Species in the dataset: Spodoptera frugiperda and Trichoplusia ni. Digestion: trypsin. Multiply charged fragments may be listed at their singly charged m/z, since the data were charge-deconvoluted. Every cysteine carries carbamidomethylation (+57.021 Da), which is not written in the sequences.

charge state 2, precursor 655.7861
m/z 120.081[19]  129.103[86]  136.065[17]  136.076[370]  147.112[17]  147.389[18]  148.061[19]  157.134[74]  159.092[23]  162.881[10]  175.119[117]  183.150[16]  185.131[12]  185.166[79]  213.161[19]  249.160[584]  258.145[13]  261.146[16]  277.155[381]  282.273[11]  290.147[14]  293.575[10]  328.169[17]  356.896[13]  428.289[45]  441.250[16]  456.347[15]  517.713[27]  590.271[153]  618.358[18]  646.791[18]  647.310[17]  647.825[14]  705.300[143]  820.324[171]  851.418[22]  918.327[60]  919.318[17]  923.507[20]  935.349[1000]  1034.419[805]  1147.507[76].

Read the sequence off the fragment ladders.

The neutral mass calculated from the precursor m/z 655.7861 and charge 2+ is 1309.558 Da.

y-ion ladder, read starting at the C-terminus, from H2O plus a proton (19.018):
y1 175.119: +156.101 = R
y2 290.147: +115.028 = D
y4 590.271: +300.124 = a gap (could be H + Y, or N + W, in either order)
y5 705.300: +115.029 = D
y6 820.324: +115.024 = D
y7 935.349: +115.025 = a mass that would fit D
y8 1034.419: +99.070 = V
y9 1147.507: +113.088 = L/I
Last y ion to MH+: 163.06 = Y

Result: YLV(115.025 Da)DD(300.124 Da)DR, incomplete where a mass is shown. I and L are not distinguished.

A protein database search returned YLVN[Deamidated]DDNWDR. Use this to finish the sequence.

The gap of 115.025 is N[Deamidated], calculated 115.027.
The gap of 300.124 is NW, calculated 300.122.
The peptide's calculated mass is 1309.557 Da.

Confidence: 99%
Peak identities: y1 at 175.119, y2 at 290.147, y4 at 590.271, y5 at 705.300, y6 at 820.324, y7 at 935.349, y8 at 1034.419, y8^2 at 517.713, y9 at 1147.507, b2 at 277.155, y7-17 at 918.327, a2 at 249.160, precursor-18^2 at 646.791, int LV-28 at 185.166, int LV at 213.161, Imm-Y at 136.076, Imm-W at 159.092